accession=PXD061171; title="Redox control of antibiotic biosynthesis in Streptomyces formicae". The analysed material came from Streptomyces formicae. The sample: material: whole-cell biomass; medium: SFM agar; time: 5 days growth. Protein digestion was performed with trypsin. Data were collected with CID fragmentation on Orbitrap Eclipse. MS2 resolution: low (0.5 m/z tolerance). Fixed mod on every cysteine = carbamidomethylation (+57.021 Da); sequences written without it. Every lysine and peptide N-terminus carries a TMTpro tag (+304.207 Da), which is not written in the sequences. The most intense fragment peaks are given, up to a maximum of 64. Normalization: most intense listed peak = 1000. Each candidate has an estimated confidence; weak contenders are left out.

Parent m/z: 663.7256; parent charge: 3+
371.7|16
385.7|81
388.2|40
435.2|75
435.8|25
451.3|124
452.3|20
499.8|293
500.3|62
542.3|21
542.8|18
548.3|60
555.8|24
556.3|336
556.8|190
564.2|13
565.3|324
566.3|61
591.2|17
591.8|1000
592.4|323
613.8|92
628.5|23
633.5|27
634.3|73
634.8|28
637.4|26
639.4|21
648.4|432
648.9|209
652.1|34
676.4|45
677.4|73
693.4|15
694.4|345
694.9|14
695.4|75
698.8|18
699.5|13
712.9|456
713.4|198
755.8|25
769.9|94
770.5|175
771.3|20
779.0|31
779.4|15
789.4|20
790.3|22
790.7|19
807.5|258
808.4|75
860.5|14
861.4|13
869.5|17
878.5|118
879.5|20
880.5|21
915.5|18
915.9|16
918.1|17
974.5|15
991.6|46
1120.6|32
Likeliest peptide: LSAGHVELAIENK 99%
PTMs: only the fixed ones
Elemental formula: C76[13C]14H151N19[15N]4O26
Calculated mass: 1988.1552 Da
Cleavages seen: 9 of 12
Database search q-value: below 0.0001
Taxon: Streptomyces formicae
Precursor neutral mass: 1988.155 Da
Labelled peaks: 385.7 is b5 2+; 435.2 is b6 2+; 451.3 is y1; 452.3 is y1 M+1; 499.8 is b7 2+; 556.3 is b8 2+; 565.3 is y2; 566.3 is y2 M+1; 591.8 is b9 2+; 633.5 is b4; 639.4 is b10-H2O 2+; 648.4 is b10 2+; 676.4 is y3-H2O; 677.4 is y3-NH3; 694.4 is y3; 712.9 is b11 2+; 769.9 is b12 2+; 770.5 is b5; 771.3 is b5 M+1; 807.5 is y4; 808.4 is y4 M+1; 869.5 is b6; 878.5 is y5; 879.5 is y5 M+1; 991.6 is y6; 1120.6 is y7